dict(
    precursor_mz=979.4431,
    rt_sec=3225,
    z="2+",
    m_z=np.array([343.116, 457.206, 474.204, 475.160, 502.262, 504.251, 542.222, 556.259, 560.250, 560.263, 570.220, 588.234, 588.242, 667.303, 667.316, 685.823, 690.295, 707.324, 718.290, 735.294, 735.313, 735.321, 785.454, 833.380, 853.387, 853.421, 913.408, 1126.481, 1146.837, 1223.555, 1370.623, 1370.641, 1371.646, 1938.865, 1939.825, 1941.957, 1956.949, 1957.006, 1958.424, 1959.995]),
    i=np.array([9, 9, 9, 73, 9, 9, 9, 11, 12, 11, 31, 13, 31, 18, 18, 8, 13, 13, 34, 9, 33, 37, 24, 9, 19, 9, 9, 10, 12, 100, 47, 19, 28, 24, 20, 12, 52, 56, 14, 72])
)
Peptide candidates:
- MNNDIFPC[Carbamidomethyl]LWYDGNAK (probable, 90%)
Modified residues: carbamidomethylation on C8
Chemical formula: C87H124N22O26S2
Calculated monoisotopic mass: 1956.8499 Da
Intensity explained: 44%
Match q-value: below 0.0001
Measured neutral mass: 1956.872 Da
Annotated peaks: 457.206 (int NNDI) | 475.160 (b4) | 504.251 (y5) | 560.250 (a5) | 588.242 (b5) | 667.303 (y6) | 685.823 (y11++) | 707.324 (a6) | 718.290 (b6-NH3) | 735.313 (b6) | 853.387 (y7) | 1126.481 (y9) | 1223.555 (y10) | 1370.623 (y11)

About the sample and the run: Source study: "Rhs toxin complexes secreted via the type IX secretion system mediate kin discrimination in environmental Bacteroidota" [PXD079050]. Derived from Chryseobacterium nematophagum. Sample details: material: culture supernatant (secreted proteins); time: overnight culture; extract: TCA precipitation. Protein cleavage by trypsin. Acquisition instrument: timsTOF HT.